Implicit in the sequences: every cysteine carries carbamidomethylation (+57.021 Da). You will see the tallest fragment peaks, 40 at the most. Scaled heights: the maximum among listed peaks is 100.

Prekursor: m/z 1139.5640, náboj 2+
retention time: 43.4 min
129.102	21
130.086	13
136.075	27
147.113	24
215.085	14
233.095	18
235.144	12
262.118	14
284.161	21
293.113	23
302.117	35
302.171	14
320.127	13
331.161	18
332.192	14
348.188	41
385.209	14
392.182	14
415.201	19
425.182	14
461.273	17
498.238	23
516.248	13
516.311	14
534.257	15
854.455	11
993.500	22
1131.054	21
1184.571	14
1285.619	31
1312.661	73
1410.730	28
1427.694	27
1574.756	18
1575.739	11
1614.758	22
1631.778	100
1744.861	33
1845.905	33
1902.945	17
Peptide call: MTSLTLGFDYRPGQSYINSK
Certainty: 0.99
Other candidates: none
Mods: none | Formula: C101H156N26O32S | Precursor error: +1.5 ppm | Explained intensity: 76% | Bond coverage: 12 of 19 | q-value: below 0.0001 | Measured neutral mass: 2277.113 Da | Stretches of unproven order: M1-T2, Y10-R11, P12-Y16, N18-S19
What each peak is:
129.102	21 [y1-H2O]
130.086	13 [y1-NH3]
136.075	27 [imm(Y)]
147.113	24 [y1]
215.085	14 [b2-H2O]
233.095	18 [b2]
235.144	12 [?]
262.118	14 [?]
284.161	21 [int(TSL-H2O)]
293.113	23 [?]
302.117	35 [b3-H2O]
302.171	14 [int(TSL)]
320.127	13 [b3]
331.161	18 [y3-NH3]
332.192	14 [?]
348.188	41 [y3]
385.209	14 [?]
392.182	14 [?]
415.201	19 [b4-H2O]
425.182	14 [?]
461.273	17 [y4]
498.238	23 [?]
516.248	13 [b5-H2O]
516.311	14 [?]
534.257	15 [b5]
854.455	11 [?]
993.500	22 [y9]
1131.054	21 [p-NH3++]
1184.571	14 [?]
1285.619	31 [b11]
1312.661	73 [y11]
1410.730	28 [?]
1427.694	27 [y12]
1574.756	18 [y13]
1575.739	11 [?]
1614.758	22 [y14-NH3]
1631.778	100 [y14]
1744.861	33 [y15]
1845.905	33 [y16]
1902.945	17 [?]

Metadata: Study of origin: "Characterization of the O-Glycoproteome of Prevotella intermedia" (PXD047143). Derived from Prevotella intermedia ATCC 25611 = DSM 20706. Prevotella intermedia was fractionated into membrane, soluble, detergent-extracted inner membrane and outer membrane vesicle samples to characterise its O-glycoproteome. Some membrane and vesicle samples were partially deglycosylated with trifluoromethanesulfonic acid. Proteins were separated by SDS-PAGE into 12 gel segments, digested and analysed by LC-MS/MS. Sample conditions: strain: ATCC 25611. Digestion protease: trypsin. The data come from Orbitrap Fusion Lumos.